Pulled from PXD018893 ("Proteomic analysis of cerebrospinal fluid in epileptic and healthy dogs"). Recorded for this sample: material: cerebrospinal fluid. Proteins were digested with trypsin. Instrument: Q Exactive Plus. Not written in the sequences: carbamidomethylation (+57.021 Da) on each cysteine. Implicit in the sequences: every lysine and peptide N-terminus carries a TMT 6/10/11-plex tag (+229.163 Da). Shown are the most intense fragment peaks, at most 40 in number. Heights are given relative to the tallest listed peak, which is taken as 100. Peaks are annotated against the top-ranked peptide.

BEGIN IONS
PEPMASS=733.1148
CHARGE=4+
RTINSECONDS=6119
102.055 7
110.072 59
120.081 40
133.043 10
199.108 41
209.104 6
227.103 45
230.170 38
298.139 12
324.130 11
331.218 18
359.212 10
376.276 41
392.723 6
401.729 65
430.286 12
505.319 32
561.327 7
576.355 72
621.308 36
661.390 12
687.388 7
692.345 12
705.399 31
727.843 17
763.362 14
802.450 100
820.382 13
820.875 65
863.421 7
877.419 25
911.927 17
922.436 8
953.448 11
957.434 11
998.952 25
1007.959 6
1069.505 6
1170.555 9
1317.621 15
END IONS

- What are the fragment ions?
  - 376.276: y1 +K
- 505.319: y2 +E
- 576.355: y3 +A
- 705.399: y4 +E
- 802.450: y5 +P
- 401.729: y5²⁺
- 359.212: b1 +E
- 621.308: b3 +FN[Deamidated]
- 692.345: b4 +A
- 922.436: b6 +ET
- 1069.505: b7 +F
- 1170.555: b8 +T
- 1317.621: b9 +F
- 727.843: b10²⁺ +H
- 763.362: b11²⁺ +A
- 820.875: b12²⁺ +D
- 877.419: b13²⁺ +L
- 957.434: b14²⁺ +C
- 1007.959: b15²⁺ +T
- 687.388: y4-H2O
- 392.723: y5-H2O²⁺
- 998.952: b15-H2O²⁺
- 331.218: a1
- 199.108: int PE-CO
- 209.104: int HA
- 227.103: int PE
- 298.139: int PEA
- 324.130: int HAD
- 102.055: immonium E
- 110.072: immonium H
- 120.081: immonium F
- 133.043: immonium C(cam)
- 230.170: intact tag

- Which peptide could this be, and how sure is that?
  1. EFN[Deamidated]AETFTFHADLCTLPEAEK, secure

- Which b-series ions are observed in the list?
  b1, b3, b4, b6, b7, b8, b9, b10, b11, b12, b13, b14 and b15.

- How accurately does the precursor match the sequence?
  Since the calculated m/z is 733.1137, the error works out to +1.5 ppm.

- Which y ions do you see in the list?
  y1, y2, y3, y4 and y5.

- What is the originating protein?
  Albumin (ALB, P49822), residues 525 to 545.